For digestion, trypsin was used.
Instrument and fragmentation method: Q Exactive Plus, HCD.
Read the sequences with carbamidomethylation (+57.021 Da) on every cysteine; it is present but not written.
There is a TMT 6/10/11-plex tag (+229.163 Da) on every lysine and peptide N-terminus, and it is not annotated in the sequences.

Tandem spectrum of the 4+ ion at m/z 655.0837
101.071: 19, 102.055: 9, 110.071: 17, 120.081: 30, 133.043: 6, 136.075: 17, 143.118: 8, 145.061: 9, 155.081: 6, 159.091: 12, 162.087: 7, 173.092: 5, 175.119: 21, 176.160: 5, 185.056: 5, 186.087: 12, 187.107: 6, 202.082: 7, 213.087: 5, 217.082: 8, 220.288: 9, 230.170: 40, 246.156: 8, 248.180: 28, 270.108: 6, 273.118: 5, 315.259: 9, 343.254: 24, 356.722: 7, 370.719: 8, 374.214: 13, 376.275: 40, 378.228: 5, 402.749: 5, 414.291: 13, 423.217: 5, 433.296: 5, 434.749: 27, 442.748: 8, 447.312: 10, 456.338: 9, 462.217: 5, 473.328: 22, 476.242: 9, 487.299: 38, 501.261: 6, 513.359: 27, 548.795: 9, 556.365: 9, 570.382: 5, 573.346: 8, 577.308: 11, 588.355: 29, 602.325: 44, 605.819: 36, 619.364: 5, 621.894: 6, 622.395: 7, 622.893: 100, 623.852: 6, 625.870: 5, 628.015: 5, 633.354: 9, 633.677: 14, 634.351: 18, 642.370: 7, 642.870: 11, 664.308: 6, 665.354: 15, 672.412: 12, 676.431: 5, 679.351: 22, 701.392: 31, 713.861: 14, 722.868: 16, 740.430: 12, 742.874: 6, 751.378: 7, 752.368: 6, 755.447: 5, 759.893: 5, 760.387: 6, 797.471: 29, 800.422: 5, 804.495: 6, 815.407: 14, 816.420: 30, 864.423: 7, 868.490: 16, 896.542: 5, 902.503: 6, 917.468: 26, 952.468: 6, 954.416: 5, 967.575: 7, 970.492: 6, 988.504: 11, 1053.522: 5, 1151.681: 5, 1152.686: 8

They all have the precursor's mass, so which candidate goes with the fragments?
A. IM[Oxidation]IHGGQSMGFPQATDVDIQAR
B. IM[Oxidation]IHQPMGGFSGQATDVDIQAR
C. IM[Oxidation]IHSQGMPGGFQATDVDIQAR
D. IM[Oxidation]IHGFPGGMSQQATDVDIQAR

The answer is B. b and y ions matched to peaks: 14 for A, 21 for B, 14 for C and 14 for D.

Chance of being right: 99%
Matched peaks: y5+ = 602.325 | whole tag = 230.170 | y4+ = 487.299 | b9++ = 605.819 | y6+ = 701.392 | y7+ = 816.420 | imm(F) = 120.081 | b5++ = 434.749 | y8+ = 917.468 | b1+ = 343.254 | b10++ = 679.351 | y1+ = 175.119 | imm(Q) = 101.071 | imm(H) = 110.071 | b11++ = 722.868 | b5+ = 868.490 | b13++ = 815.407 | b11-H2O++ = 713.861 | y3+ = 374.214 | b4+ = 740.430 | y9+ = 988.504 | b8++ = 577.308 | a1+ = 315.259 | b7++ = 548.795 | y2+ = 246.156 | b4++ = 370.719 | b12++ = 751.378 | y15-H2O++ = 752.368 | y9-H2O+ = 970.492 | b5-CH4SO+ = 804.495 | b4-CH4SO+ = 676.431 | internal SGQ = 273.118